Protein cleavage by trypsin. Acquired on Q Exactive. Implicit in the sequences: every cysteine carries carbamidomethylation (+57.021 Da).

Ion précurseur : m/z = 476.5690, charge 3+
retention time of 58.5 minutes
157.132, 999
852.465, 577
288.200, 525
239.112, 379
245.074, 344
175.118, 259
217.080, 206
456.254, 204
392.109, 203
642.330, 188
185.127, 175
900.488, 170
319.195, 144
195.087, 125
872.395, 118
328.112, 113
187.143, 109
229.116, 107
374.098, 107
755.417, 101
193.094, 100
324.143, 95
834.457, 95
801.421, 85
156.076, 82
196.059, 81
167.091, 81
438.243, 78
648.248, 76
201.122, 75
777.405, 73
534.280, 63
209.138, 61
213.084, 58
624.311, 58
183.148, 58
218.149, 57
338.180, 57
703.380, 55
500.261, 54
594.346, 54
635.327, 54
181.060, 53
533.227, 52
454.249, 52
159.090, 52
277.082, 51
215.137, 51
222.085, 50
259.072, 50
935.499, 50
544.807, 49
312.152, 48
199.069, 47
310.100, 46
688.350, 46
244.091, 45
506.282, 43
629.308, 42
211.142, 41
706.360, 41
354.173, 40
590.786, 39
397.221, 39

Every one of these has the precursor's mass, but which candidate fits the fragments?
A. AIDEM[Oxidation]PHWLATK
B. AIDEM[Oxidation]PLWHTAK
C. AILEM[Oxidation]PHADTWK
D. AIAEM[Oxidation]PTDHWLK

B, namely AIDEM[Oxidation]PLWHTAK. How many b and y ions does each candidate match? 6 for A, 8 for B, 1 for C and 2 for D.

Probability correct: 99%
Annotation:
a2	157.13
imm. W	159.09
b2	185.13
y2-NH3	201.12
y2	218.15
y3	319.20
internal DEM[Oxidation]-H2O	374.10
internal DEM[Oxidation]	392.11
internal PLW	397.22
y4-H2O	438.24
y4	456.25
y8^2+	500.26
internal PLWH	534.28
internal PLWHT	635.33
y5	642.33
internal PLWHTA	706.36
y6	755.42
y7-H2O	834.46
y7	852.47
y8-CH4SO	935.50